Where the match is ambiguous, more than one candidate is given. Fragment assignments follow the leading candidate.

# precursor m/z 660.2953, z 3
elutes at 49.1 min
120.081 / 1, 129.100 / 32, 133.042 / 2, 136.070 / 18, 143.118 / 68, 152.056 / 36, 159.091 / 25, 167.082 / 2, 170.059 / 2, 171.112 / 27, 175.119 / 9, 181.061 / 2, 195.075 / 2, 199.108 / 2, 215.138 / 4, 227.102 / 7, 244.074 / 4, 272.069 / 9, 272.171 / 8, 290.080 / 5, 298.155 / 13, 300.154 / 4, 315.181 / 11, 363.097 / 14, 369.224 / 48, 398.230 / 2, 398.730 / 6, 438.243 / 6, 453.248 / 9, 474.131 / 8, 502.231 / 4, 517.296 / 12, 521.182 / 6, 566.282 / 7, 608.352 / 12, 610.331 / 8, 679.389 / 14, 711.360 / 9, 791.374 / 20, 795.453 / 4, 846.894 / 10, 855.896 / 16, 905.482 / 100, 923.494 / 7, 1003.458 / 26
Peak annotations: 175.119 -> y1, 272.171 -> y2, 369.224 -> y3, 1003.458 -> y9, 502.231 -> y9^2, 566.282 -> y10^2, 171.112 -> b2, 300.154 -> b3, 438.243 -> y4-98, 608.352 -> y6-98, 679.389 -> y7-98, 905.482 -> y9-98, 453.248 -> y9-98^2, 517.296 -> y10-98^2, 610.331 -> y11-98^2, 711.360 -> y13-98^2, 791.374 -> y14-98^2, 855.896 -> y15-98^2, 143.118 -> a2, 199.108 -> int. PE-28, 227.102 -> int. PE, 272.069 -> int. EC[Carbamidomethyl]-18, 290.080 -> int. EC[Carbamidomethyl], 315.181 -> int. WK, 363.097 -> int. C[Carbamidomethyl]SD, 133.042 -> immonium C(cam), 159.091 -> immonium W
Top candidate: GLEC[Carbamidomethyl]SDWKPEAGLS[Phospho]PPR
Confidence: 99%
Molecular formula: C82H128N23O30PS; Error: -0.8 ppm; Intensity explained: 75%; From protein: Transcription elongation factor A protein 3 (TCEA3, O75764); Protein positions: 102-118

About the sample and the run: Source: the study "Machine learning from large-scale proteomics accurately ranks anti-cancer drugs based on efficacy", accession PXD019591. The sample derives from Homo sapiens. Sample details: material: cancer cell line. Digestion was done with trypsin. Spectra from Q Exactive Plus.